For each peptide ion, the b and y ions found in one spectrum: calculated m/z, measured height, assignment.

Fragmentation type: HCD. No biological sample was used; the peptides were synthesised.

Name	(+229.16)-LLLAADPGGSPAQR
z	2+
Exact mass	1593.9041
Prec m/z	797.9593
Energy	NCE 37
m/e  relative abundance  label
175.12  9  y1
343.25  27  b1
456.34  26  b2
471.27  4  y4
558.30  1  y5
569.42  16  b3
615.32  1  y6
640.46  11  b4
672.34  1  y7
711.50  5  b5
769.40  100  y8
826.52  29  b6
884.42  1  y9
955.46  2  y10
1026.50  4  y11
1124.65  1  b10
1139.58  3  y12
1252.66  3  y13

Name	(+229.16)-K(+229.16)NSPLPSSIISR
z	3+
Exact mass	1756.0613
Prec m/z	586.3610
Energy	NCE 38
m/e  relative abundance  label
175.12  40  y1
262.15  7  y2
294.22  13  b1 2+
351.24  24  b2 2+
375.24  8  y3
380.22  5  y7 2+
394.76  90  b3 2+
443.28  16  b4 2+
488.32  5  y4
499.82  79  b5 2+
575.35  14  y5
587.43  6  b1
591.87  19  b7 2+
635.38  38  b8 2+
662.38  22  y6
691.92  12  b9 2+
701.47  7  b2
748.47  3  b10 2+
759.44  100  y7
788.50  6  b3
791.98  10  b11 2+
872.52  9  y8
969.57  25  y9
998.64  8  b5
1056.60  7  y10
1170.65  9  y11

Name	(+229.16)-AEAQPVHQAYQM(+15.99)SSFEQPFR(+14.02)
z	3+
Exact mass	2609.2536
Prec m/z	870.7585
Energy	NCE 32
m/e  relative abundance  label
189.13  13  y1
430.25  8  b2
433.26  20  y3
481.77  70  b7 2+
501.29  8  b3
545.80  99  b8 2+
561.31  16  y4
581.31  100  b9 2+
629.35  73  b4
662.85  28  b10 2+
690.36  11  y5
726.40  10  b5
726.88  31  b11 2+
800.39  9  b12 2+
825.47  82  b6
837.43  11  y6
843.91  6  b13 2+
887.42  6  b14 2+
893.40  23  y14 2+
924.46  14  y7
962.53  22  b7
1011.49  27  y8
1025.48  8  b16 2+
1158.52  14  y9
1286.58  15  y10
1449.65  10  y11
1520.68  11  y12
1648.74  9  y13

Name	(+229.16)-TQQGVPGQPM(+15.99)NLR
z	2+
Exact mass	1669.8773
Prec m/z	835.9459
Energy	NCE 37
m/e  relative abundance  label
175.12  29  y1
288.20  6  y2
331.22  33  b1
402.25  9  y3
459.28  25  b2
549.28  2  y4
587.34  24  b3
644.36  59  b4
646.33  4  y5
743.42  100  b5
831.41  1  y7
840.48  2  b6
897.50  10  b7
928.47  11  y8
1025.56  32  b8
1027.54  5  y9
1084.56  2  y10
1212.62  1  y11

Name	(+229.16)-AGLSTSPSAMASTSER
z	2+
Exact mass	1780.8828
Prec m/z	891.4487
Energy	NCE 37
m/e  relative abundance  label
175.12  100  y1
301.21  68  b1
304.16  8  y2
358.23  92  b2
391.19  13  y3
471.31  72  b3
558.34  56  b4
562.26  7  y11 2+
579.27  10  y5
650.31  15  y6
659.39  47  b5
746.42  82  b6
781.35  15  y7
852.39  9  y8
930.51  25  b8
939.42  10  y9
1001.55  47  b9
1036.47  81  y10
1123.50  44  y11
1203.62  15  b11
1224.55  37  y12
1290.66  12  b12
1311.58  57  y13
1424.67  14  y14
1478.74  5  b14
1481.69  50  y15

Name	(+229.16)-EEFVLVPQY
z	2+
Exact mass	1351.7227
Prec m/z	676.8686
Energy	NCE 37
m/e  relative abundance  label
182.08  2  y1
310.14  8  y2
359.21  5  b1
407.19  29  y3
488.26  17  b2
635.32  48  b3
734.39  100  b4
847.48  96  b5
946.54  21  b6

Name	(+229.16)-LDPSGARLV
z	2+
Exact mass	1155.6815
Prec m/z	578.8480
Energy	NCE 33
m/e  relative abundance  label
231.17  3  y2
343.25  8  b1
458.28  100  b2
463.77  17  b7 2+
515.33  1  y5
520.31  5  b8 2+
642.37  3  b4
699.41  91  y7
770.42  3  b6
814.44  6  y8

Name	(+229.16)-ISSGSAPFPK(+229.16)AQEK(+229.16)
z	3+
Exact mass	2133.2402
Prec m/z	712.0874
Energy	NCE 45
m/e  relative abundance  label
343.25  61  b1
376.28  48  y1
430.29  30  b2
505.32  25  y2
517.32  18  b3
574.34  35  b4
579.87  31  y6 2+
633.38  68  y3
653.40  4  y7 2+
661.37  100  b5
701.93  10  y8 2+
704.41  80  y4
715.92  4  b10 2+
732.41  76  b6
737.45  3  y9 2+
751.44  1  b11 2+
815.47  2  b12 2+
829.46  12  b7
896.50  2  y13 2+
976.53  17  b8
1061.67  5  y5
1073.58  2  b9
1158.72  18  y6
1305.79  3  y7
1402.85  4  y8

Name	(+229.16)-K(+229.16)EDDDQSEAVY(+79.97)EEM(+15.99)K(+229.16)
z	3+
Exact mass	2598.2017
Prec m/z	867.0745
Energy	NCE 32
m/e  relative abundance  label
294.22  4  b1 2+
358.74  8  b2 2+
376.28  18  y1
416.25  40  b3 2+
473.77  37  b4 2+
512.72  2  y5 2+
523.31  13  y2
531.28  82  b5 2+
562.25  4  y6 2+
587.43  2  b1
595.31  23  b6 2+
597.77  4  y7 2+
638.82  18  b7 2+
652.35  14  y3
703.35  76  b8 2+
738.86  100  b9 2+
781.40  15  y4
788.40  68  b10 2+
831.50  3  b3
909.91  20  b11 2+
946.52  4  b4
974.43  12  b12 2+
1024.43  25  y5
1038.96  8  b13 2+
1061.55  7  b5
1112.47  2  b14 2+
1123.49  10  y6
1194.53  8  y7
1276.64  2  b7
1323.57  2  y8
1405.68  6  b8
1410.61  2  y9
1476.72  4  b9
1575.79  2  b10
1653.69  2  y11

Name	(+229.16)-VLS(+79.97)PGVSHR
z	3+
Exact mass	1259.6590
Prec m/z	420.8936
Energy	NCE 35
m/e  relative abundance  label
156.59  5  y2 2+
175.12  37  y1
200.11  14  y3 2+
249.64  6  y4 2+
312.18  14  y2
326.68  7  y6 2+
329.24  29  b1
399.21  100  y3
442.32  11  b2
498.28  26  y4
555.30  58  y5
652.35  2  y6
763.40  2  b5

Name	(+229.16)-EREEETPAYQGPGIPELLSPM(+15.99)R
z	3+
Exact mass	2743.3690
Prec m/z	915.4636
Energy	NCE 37
m/e  relative abundance  label
175.12  29  y1
322.15  6  y2
359.21  11  b1
387.20  9  b4 2+
419.21  11  y3
451.72  20  b5 2+
479.75  11  y8 2+
502.25  23  b6 2+
506.24  14  y4
515.31  9  b2
550.77  20  b7 2+
586.29  100  b8 2+
619.32  14  y5
644.36  6  b3
667.82  51  b9 2+
731.85  66  b10 2+
760.36  63  b11 2+
773.40  14  b4
808.89  11  b12 2+
837.40  54  b13 2+
861.45  14  y7
871.45  6  y16 2+
893.94  14  b14 2+
902.44  23  b5
942.47  9  b15 2+
958.50  71  y8
1003.49  26  b6
1100.54  6  b7
1128.61  3  y10
1171.58  43  b8
1225.66  6  y11
1282.68  9  y12
1334.64  31  b9
1462.70  20  b10
1519.72  17  b11

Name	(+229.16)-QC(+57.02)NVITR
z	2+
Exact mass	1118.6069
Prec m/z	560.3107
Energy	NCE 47
m/e  relative abundance  label
175.12  100  y1
276.17  10  y2
358.23  28  b1
389.25  8  y3
488.32  7  y4
518.26  20  b2
602.36  6  y5
632.30  72  b3
731.37  27  b4
762.39  8  y6